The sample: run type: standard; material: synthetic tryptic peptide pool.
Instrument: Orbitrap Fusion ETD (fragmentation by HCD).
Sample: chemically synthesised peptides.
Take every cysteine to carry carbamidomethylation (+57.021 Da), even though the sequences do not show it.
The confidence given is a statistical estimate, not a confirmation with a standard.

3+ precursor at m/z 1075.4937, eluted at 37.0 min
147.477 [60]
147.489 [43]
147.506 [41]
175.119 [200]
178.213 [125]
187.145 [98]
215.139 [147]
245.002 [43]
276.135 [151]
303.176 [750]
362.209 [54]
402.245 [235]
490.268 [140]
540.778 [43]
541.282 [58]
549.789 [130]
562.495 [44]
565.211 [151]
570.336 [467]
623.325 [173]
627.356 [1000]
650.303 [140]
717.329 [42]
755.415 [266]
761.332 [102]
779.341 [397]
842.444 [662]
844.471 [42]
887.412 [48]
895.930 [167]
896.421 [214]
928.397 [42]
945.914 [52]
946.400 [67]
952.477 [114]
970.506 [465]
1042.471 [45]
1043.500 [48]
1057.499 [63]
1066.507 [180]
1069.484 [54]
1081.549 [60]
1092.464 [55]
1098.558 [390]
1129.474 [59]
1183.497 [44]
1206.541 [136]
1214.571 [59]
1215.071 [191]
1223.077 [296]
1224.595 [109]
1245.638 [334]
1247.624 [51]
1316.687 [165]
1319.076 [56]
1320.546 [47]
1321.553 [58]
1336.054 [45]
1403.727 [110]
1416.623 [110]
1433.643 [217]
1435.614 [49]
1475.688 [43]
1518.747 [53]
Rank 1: TIFQCEPSENNLGSENSAFQQSQGPAVQR at M+1
Estimated probability: 0.75
Other possibilities: TIFQCEPSENNLGSEN[Deamidated]SAFQQSQGPAVQR (prob. 0.10)
A deamidated peptide is hard to tell from a heavier isotope of the unmodified one.
Neutral mass: 3223.459 Da (M+1 peak)
Labelled peaks (best match):
175.119 → y1
303.176 → y2
402.245 → y3
570.336 → y5
627.356 → y6
755.415 → y7
842.444 → y8
970.506 → y9
1098.558 → y10
549.789 → y10(2+)
1245.638 → y11
623.325 → y11(2+)
1316.687 → y12
1403.727 → y13
895.930 → y17(2+)
952.477 → y18(2+)
1066.507 → y20(2+)
1223.077 → y23(2+)
215.139 → b2
362.209 → b3
490.268 → b4
650.303 → b5
779.341 → b6
1092.464 → b9
1320.546 → b11
1433.643 → b12
1081.549 → y10-NH3
540.778 → y10-H2O(2+)
541.282 → y10-NH3(2+)
887.412 → y17-NH3(2+)
1057.499 → y20-H2O(2+)
1214.571 → y23-NH3(2+)
761.332 → b6-H2O
946.400 → b8-NH3
1416.623 → b12-NH3
187.145 → a2
1069.484 → p-NH3(3+)
276.135 → int. FQ
565.211 → int. FQCE
896.421 → y17(2+)+i
1215.071 → y23-NH3(2+)+i
1321.553 → b11+i